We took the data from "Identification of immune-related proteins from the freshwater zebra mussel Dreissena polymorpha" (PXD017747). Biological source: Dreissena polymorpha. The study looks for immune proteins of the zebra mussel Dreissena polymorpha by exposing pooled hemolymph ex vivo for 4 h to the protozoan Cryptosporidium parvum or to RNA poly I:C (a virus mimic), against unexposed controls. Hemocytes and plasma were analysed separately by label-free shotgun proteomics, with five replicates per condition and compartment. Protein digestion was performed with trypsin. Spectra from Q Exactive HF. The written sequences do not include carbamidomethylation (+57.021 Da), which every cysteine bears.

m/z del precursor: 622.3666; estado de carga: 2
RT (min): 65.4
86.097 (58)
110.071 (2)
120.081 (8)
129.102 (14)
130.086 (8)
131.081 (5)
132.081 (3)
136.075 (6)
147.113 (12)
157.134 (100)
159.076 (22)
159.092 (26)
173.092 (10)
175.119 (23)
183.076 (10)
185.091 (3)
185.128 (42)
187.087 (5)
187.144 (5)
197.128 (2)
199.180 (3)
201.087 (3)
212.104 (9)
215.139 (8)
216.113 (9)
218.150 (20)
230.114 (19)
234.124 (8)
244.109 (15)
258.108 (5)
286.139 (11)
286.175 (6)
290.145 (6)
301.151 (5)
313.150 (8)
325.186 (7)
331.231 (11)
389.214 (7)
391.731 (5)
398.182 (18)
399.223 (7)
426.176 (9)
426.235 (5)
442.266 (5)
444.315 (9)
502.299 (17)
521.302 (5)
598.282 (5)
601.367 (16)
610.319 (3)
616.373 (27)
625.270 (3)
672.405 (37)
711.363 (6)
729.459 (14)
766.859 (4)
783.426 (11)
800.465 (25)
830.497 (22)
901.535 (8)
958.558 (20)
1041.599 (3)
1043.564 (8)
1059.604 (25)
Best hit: AITGATLGDIIAK [almost certain, 99%]
PTMs: none; Calculated mass: 1242.7184 Da; Share of listed intensity explained: 56%; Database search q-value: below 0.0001; From protein: Large ribosomal subunit protein eL24 (DPMN_055315, A0A9D4CQJ4); Organism: Dreissena polymorpha; Neutral mass: 1242.719 Da; Residues the ladder does not order: A1-I2, T6-D9
Peak labels: 147.113: y1 +K, 218.150: y2 +A, 331.231: y3 +I, 444.315: y4 +I, 830.497: y8, 901.535: y9 +A, 958.558: y10 +G, 1059.604: y11 +T, 185.128: b2 +AI, 286.175: b3 +T, 129.102: y1-H2O, 130.086: y1-NH3, 442.266: y9-H2O²⁺, 1041.599: y11-H2O, 521.302: y11-H2O²⁺, 325.186: b4-H2O, 157.134: a2, 131.081: int(TG-CO), 159.076: int(TG), 173.092: int(AT), 187.144: int(IT-CO), 197.128: int(IT-H2O), 212.104: int(TGA-H2O), 215.139: int(IT), 230.114: int(TGA), 286.139: int(LGD), 399.223: int(LGDI), 86.097: L/I immonium
Probably co-isolated: EAGWQAVLVDR/2 at m/z 622.32, with 175.119: y1, 201.087: b2, 258.108: b3, 290.145: y2, 389.214: y3, 502.299: y4, 601.367: y5, 672.405: y6, 800.465: y7, 1043.564: y9